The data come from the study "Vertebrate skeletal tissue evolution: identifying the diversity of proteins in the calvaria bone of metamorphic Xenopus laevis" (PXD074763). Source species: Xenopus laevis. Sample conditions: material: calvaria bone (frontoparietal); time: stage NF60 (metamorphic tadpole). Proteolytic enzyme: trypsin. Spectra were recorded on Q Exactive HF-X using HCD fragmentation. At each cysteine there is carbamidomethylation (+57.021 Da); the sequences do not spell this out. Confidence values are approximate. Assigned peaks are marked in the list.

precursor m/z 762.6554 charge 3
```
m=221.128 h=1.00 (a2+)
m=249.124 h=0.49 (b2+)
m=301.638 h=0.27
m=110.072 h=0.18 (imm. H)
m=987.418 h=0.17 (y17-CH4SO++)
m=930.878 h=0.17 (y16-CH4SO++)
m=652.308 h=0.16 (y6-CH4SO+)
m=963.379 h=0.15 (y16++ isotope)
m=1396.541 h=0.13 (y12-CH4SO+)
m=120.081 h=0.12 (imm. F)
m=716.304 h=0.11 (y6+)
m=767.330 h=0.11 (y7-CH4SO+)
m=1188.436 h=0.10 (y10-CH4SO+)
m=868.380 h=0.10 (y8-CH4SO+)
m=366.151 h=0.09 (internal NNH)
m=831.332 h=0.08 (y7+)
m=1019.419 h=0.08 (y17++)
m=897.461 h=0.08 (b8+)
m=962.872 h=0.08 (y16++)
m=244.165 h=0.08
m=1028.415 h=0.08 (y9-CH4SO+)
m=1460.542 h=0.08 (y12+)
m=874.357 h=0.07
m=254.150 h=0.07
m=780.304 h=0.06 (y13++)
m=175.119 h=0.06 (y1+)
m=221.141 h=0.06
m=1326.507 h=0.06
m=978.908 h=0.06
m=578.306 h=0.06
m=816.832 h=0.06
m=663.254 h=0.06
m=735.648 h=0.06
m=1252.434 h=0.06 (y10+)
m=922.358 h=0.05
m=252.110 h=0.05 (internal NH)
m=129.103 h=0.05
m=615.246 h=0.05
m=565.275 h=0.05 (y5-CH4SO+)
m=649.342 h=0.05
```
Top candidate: TFINNHVAHCCTDSYSGM[+15.9949]R (confidence 99%)
Monoisotopic mass: 2284.9412 Da
Intensity explained: 78%
Bond coverage: 9 of 18
Precursor neutral mass: 2284.944 Da
Order not fixed by the main ion series: T1-F2, N4-H6, C10-T12, S14-M18